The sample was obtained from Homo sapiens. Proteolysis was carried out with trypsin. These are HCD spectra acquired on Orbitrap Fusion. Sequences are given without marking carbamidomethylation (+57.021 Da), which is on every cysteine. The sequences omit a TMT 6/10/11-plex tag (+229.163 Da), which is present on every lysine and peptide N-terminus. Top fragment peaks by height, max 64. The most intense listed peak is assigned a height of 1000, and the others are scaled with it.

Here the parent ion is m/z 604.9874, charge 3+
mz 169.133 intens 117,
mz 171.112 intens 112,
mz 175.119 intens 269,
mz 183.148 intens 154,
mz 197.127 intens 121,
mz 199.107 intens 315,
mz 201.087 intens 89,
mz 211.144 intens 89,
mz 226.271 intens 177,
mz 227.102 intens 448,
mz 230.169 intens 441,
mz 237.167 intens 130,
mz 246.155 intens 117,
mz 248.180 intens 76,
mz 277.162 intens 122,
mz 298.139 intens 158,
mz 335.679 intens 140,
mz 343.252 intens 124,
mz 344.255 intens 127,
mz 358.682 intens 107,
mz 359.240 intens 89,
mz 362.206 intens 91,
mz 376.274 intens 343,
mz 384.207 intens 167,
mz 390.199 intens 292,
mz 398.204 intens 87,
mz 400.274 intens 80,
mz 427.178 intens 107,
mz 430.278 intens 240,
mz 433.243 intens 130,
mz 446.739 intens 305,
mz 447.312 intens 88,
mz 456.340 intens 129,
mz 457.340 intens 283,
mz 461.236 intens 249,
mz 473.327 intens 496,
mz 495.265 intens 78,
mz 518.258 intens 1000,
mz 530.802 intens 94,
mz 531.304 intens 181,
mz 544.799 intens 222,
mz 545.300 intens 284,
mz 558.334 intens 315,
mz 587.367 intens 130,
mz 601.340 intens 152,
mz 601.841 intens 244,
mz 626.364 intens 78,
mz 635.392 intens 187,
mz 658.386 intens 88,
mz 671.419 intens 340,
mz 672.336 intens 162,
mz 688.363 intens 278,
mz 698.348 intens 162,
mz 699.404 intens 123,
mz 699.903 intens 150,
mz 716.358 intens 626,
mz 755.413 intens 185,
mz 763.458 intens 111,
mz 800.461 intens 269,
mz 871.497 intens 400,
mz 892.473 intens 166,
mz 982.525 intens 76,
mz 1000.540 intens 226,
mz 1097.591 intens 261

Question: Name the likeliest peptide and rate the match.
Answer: CAGPTPEAELQALAR [very high]

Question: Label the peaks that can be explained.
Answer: 175.119 = y1, 246.155 = y2, 359.240 = y3, 430.278 = y4, 558.334 = y5, 671.419 = y6, 800.461 = y7, 871.497 = y8, 1000.540 = y9, 1097.591 = y10, 390.199 = b1, 461.236 = b2, 518.258 = b3, 716.358 = b5, 982.525 = y9-H2O, 698.348 = b5-H2O, 362.206 = a1, 433.243 = a2, 688.363 = a5, 298.139 = int PEA, 230.169 = tag ion

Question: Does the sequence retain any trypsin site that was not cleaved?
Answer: Missed sites: 0.

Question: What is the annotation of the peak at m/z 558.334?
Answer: m/z: 558.334 | Ion: y5 | Description: the last 5 residues (QALAR), charge 1+